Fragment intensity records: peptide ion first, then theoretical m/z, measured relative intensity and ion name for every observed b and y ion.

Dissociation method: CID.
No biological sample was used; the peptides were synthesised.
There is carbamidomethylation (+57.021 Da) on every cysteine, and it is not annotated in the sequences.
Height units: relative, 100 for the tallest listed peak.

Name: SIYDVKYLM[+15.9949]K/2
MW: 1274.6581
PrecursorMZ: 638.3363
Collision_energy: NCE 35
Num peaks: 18
201.123 5 b2
294.148 4 y2
364.187 3 b3
399.233 9 y6 2+
407.232 4 y3
456.747 3 y7 2+
479.214 11 b4
538.278 100 y8 2+
570.296 23 y4
578.282 5 b5
594.820 4 y9 2+
698.391 24 y5
797.459 20 y6
869.440 4 b7
912.486 19 y7
982.524 5 b8
1075.549 29 y8
1129.560 4 b9

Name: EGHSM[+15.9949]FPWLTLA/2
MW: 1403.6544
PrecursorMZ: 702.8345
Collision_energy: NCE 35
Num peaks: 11
304.187 5 y3
417.271 5 y4
551.245 61 b9 2+
558.198 5 b5
601.769 70 b10 2+
603.350 25 y5
609.802 5 y10 2+
658.311 100 b11 2+
988.398 9 b8
1101.482 30 b9
1202.530 16 b10

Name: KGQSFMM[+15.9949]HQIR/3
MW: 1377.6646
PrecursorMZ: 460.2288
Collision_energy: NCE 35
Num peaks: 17
175.119 7 y1
277.164 9 y4 2+
288.203 9 y2
350.682 5 y5 2+
416.262 20 y3
482.212 4 b8 2+
489.736 4 y7 2+
533.252 12 y8 2+
546.242 5 b9 2+
548.283 7 b5
553.320 21 y4
597.281 4 y9 2+
602.784 4 b10 2+
625.792 100 y10 2+
679.323 7 b6
700.356 5 y5
826.359 4 b7

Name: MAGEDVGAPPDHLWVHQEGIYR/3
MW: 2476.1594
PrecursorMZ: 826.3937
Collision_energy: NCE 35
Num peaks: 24
389.149 2 b4
451.728 1 y7 2+
501.262 1 y8 2+
504.176 3 b5
508.288 2 y4
603.244 4 b6
637.330 1 y5
660.266 2 b7
719.373 7 y11 2+
731.303 13 b8
765.389 2 y6
776.886 2 y12 2+
873.939 100 y14 2+
902.448 3 y7
909.458 13 y15 2+
937.968 71 y16 2+
985.447 2 b18 2+
987.503 18 y17 2+
1001.516 2 y8
1045.016 19 y18 2+
1109.537 2 y19 2+
1138.048 9 y20 2+
1173.567 2 y21 2+
1187.596 2 y9

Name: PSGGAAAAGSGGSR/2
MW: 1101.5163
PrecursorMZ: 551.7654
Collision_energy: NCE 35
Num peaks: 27
175.119 2 y1
185.092 7 b2
242.114 5 b3
262.151 4 y2
299.135 11 b4
319.172 1 y3
370.172 30 b5
376.194 14 y4
441.209 35 b6
459.723 3 y12 2+
463.226 14 y5
503.239 7 y13 2+
512.246 48 b7
520.247 95 y6
583.283 22 b8
591.284 100 y7
640.305 9 b9
662.322 93 y8
727.337 5 b10
733.359 80 y9
784.358 3 b11
804.396 13 y10
841.380 2 b12
861.417 7 y11
918.439 39 y12
928.412 2 b13
1005.471 19 y13

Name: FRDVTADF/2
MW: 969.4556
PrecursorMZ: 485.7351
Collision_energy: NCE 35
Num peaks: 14
166.086 31 y1
281.113 38 y2
304.177 3 b2
345.682 1 b6 2+
352.150 7 y3
403.196 37 b7 2+
419.204 2 b3
453.198 13 y4
518.272 19 b4
619.320 23 b5
667.293 3 y6
690.357 63 b6
805.384 100 b7
823.394 1 y7

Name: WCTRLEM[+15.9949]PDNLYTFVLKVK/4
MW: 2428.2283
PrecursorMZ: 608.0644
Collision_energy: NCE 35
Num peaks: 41
187.642 2 y3 2+
244.184 4 y4 2+
246.181 4 y2
293.718 4 y5 2+
302.637 2 b4 2+
347.117 9 b2
367.252 7 y6 2+
374.276 5 y3
408.917 2 y10 3+
417.776 18 y7 2+
423.700 4 b6 2+
448.165 2 b3
479.610 7 y12 3+
487.360 21 y4
497.218 7 b7 2+
499.308 12 y8 2+
528.622 4 y13 3+
555.850 4 y9 2+
571.636 4 y14 3+
586.429 32 y5
612.871 4 y10 2+
660.279 20 b10 2+
661.364 14 y16 3+
670.385 5 y11 2+
695.047 100 y17 3+
717.350 52 b5
718.911 59 y12 2+
728.692 4 b17 3+
733.497 32 y6
748.390 73 y18 3+
761.715 11 b18 3+
792.429 11 y13 2+
798.353 18 b12 2+
834.545 43 y7
846.393 4 b6
848.877 5 b13 2+
856.950 4 y14 2+
971.945 2 b15 2+
993.428 4 b7
997.608 9 y8
1028.487 2 b16 2+

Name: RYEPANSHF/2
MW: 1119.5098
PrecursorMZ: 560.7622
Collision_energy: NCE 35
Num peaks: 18
166.086 7 y1
303.145 23 y2
320.172 4 b2
390.177 18 y3
401.180 5 y7 2+
409.693 10 b7 2+
449.214 56 b3
478.223 89 b8 2+
482.712 4 y8 2+
504.220 4 y4
546.267 4 b4
617.304 12 b5
672.310 32 y6
731.347 36 b6
801.353 14 y7
818.379 100 b7
955.438 5 b8
964.416 4 y8

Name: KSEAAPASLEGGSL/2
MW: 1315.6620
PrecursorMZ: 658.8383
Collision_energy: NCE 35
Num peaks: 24
219.134 3 y2
276.155 1 y3
333.177 3 y4
345.177 2 b3
416.214 7 b4
462.219 11 y5
487.251 85 b5
492.753 2 b10 2+
521.264 1 b11 2+
549.775 7 b12 2+
575.304 11 y6
584.304 22 b6
593.291 42 b13 2+
733.373 2 y8
742.373 11 b8
830.425 100 y9
855.457 18 b9
901.463 11 y10
972.500 2 y11
984.500 22 b10
1041.521 6 b11
1098.543 10 b12
1101.542 2 y12
1185.575 2 b13

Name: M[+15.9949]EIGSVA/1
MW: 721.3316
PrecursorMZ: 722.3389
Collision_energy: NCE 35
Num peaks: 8
277.085 6 b2
333.177 1 y4
390.169 28 b3
446.261 22 y5
447.191 12 b4
534.223 19 b5
575.304 4 y6
633.291 100 b6

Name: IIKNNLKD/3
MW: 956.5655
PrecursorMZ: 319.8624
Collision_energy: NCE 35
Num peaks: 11
134.045 1 y1
227.175 8 b2
262.140 7 y2
292.182 3 b5 2+
302.158 11 y5 2+
348.724 1 b6 2+
366.206 82 y6 2+
375.224 2 y3
422.748 100 y7 2+
583.356 1 b5
603.310 2 y5

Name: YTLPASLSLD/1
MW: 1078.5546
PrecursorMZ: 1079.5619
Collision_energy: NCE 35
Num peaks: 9
447.245 6 y4
534.277 3 y5
546.292 5 b5
633.324 5 b6
702.367 100 y7
746.408 16 b7
815.451 48 y8
833.440 11 b8
946.524 22 b9